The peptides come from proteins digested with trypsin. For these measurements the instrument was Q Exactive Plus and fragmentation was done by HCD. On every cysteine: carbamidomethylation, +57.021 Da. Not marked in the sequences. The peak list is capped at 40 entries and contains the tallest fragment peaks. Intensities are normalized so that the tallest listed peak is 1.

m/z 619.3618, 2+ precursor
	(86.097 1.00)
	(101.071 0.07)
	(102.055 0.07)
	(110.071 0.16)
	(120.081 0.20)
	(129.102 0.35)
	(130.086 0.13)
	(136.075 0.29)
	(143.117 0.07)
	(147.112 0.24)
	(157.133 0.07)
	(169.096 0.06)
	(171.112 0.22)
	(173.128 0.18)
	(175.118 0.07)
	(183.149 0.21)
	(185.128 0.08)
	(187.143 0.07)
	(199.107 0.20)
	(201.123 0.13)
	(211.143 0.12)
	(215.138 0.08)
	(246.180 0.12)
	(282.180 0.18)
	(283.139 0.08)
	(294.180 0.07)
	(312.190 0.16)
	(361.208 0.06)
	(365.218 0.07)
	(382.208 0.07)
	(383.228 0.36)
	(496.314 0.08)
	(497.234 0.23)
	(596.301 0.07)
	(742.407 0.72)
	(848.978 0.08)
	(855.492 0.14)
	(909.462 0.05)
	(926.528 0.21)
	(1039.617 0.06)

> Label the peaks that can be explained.
y1 147.112 | y2 246.180 | y3 361.208 | y7 742.407 | y8 855.492 | y9 926.528 | y10 1039.617 | b2 199.107 | b3 312.190 | b4 383.228 | b5 496.314 | y1-H2O 129.102 | y1-NH3 130.086 | b3-H2O 294.180 | b4-H2O 365.218 | a2 171.112 | internal-IA-CO 157.133 | internal-PA 169.096 | internal-PI-CO 183.149 | internal-IA 185.128 | internal-PI 211.143 | internal-PIA 282.180 | internal-PAN 283.139 | internal-PANV 382.208 | internal-PANVD 497.234 | internal-PANVDV 596.301 | immonium L/I 86.097

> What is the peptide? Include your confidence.
1) TPIAIPANVDVK (0.99)